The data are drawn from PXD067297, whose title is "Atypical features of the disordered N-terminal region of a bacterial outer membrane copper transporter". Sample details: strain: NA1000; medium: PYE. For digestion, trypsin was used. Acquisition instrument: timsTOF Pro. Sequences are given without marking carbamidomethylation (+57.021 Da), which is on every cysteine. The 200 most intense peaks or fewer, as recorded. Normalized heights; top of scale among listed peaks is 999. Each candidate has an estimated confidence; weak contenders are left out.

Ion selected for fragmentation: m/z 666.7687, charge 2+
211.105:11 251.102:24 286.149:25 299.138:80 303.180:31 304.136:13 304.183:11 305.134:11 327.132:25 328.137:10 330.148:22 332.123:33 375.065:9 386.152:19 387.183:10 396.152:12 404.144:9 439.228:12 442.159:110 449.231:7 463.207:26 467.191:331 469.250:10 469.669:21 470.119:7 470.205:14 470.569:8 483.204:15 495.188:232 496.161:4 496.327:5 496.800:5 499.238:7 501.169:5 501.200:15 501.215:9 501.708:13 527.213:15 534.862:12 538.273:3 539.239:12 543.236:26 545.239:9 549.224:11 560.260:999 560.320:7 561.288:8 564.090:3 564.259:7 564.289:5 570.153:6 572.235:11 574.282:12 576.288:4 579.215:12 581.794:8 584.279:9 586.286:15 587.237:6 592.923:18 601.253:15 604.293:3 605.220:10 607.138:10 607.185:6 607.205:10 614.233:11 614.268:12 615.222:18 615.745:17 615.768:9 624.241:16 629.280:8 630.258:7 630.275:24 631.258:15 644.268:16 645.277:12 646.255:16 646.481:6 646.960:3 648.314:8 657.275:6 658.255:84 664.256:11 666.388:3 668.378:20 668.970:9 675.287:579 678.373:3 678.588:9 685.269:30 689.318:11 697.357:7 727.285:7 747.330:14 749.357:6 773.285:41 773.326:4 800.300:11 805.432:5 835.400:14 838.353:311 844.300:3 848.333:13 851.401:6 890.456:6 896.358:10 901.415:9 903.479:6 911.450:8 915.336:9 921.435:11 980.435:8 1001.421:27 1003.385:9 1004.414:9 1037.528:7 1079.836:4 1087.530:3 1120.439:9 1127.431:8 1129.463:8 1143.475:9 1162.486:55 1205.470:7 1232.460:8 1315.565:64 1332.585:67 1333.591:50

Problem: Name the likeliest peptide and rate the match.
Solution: [Gln->pyro-Glu]-QGYYYDPCQR (prob. 99%)

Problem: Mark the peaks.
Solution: 303.180 (y2), 463.207 (y3), 560.260 (y4), 675.287 (y5), 838.353 (y6), 1001.421 (y7), 501.215 (y7^2+), 332.123 (b3), 495.188 (b4), 658.255 (b5), 773.285 (b6), 286.149 (y2-NH3), 543.236 (y4-NH3), 657.275 (y5-H2O), 467.191 (a4), 630.258 (a5), 299.138 (int YY-CO), 327.132 (int YY), 386.152 (int PCQ), 442.159 (int YYD), 304.183 (y2 iso1), 328.137 (int YY iso1)

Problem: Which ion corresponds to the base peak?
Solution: m/z: 560.260 | Ion: y4 | Description: the last 4 residues (PCQR), charge 1+